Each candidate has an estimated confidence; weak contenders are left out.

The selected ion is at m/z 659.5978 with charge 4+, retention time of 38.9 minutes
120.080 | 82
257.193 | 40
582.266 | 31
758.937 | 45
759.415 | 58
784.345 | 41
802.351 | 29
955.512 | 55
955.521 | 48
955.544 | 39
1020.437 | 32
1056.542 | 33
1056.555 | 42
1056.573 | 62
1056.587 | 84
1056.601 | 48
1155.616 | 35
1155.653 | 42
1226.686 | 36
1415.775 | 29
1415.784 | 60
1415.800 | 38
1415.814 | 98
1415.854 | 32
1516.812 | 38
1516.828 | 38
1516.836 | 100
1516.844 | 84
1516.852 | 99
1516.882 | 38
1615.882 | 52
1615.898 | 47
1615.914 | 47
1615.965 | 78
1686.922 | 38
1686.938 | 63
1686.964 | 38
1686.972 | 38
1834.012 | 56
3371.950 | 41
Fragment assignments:
1415.800 → y12
1516.852 → y13
758.937 → y13++
1615.914 → y14
1686.964 → y15
1834.012 → y16
802.351 → b8
1020.437 → b10
257.193 → y2-H2O
582.266 → b6-H2O
784.345 → b8-H2O
120.080 → immonium F
Likeliest peptide: EPSQGTTTFAVTSILRVAAEDWKK
Match confidence: weak, 60%
Observed mass: 2634.362 Da

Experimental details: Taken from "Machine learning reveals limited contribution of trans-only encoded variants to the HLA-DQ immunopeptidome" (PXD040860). Origin (species): Homo sapiens. The spectra come from peptides that were not subjected to protease digestion. For these measurements the instrument was TripleTOF 5600.